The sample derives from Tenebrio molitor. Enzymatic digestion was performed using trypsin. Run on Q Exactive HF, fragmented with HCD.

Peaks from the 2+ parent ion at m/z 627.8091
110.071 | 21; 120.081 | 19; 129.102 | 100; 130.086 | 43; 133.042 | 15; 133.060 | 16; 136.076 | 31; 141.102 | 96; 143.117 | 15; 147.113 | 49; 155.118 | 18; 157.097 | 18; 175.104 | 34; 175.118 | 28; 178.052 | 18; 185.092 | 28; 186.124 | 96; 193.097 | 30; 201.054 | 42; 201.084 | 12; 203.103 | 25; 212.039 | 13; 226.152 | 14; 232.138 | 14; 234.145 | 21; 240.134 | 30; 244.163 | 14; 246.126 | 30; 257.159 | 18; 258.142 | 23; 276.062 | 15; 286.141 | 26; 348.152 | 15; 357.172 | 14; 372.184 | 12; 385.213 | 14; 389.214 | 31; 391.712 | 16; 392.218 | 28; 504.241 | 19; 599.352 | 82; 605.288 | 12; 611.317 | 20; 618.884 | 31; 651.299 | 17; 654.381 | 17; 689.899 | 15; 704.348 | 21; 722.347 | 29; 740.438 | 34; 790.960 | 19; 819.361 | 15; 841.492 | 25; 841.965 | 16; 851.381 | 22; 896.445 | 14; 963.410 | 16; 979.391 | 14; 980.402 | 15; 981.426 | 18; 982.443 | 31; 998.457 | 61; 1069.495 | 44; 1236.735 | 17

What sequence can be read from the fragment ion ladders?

Taking the precursor at m/z 627.8091 with its charge of 2+, we get a neutral mass of 1253.604 Da.

y ladder from the C-terminus, baseline water + proton = 19.018:
y1 147.113: +128.095 = K
y3 389.214: +242.101 = a gap consistent with N + Q
y4 504.241: +115.027 = D
y6 722.347: +218.106 = a gap consistent with A + F
y7 851.381: +129.034 = E
y8 998.457: +147.076 = F
y9 1069.495: +71.038 = A
Intact peptide (MH+) less the final y ion: 185.12 = K with the terminal +57.02

In the b series, reading runs from the N-terminus and begins at a proton (1.007):
b1 186.124: +185.117 = K with the terminal +57.02
b2 257.159: +71.035 = A

The steps fix [+57.0215]-KAFE(218.106 Da)D(242.101 Da)K, where a mass stands for residues that they leave open.

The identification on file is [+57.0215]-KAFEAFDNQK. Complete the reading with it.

AF weighs 218.106, for the gap of 218.106.
NQ weighs 242.102, for the gap of 242.101.
The whole peptide comes to 1253.604 Da, against 1253.604 measured.

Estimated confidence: 85%
Fragment matches:
y1+ 147.113
y3+ 389.214
y4+ 504.241
y6+ 722.347
y7+ 851.381
y8+ 998.457
y9+ 1069.495
b1+ 186.124
b2+ 257.159
y1-H2O+ 129.102
y1-NH3+ 130.086
y2-NH3+ 258.142
y3-NH3+ 372.184
y8-NH3+ 981.426
b2-NH3+ 240.134
AFE internal 348.152
imm(F) 120.081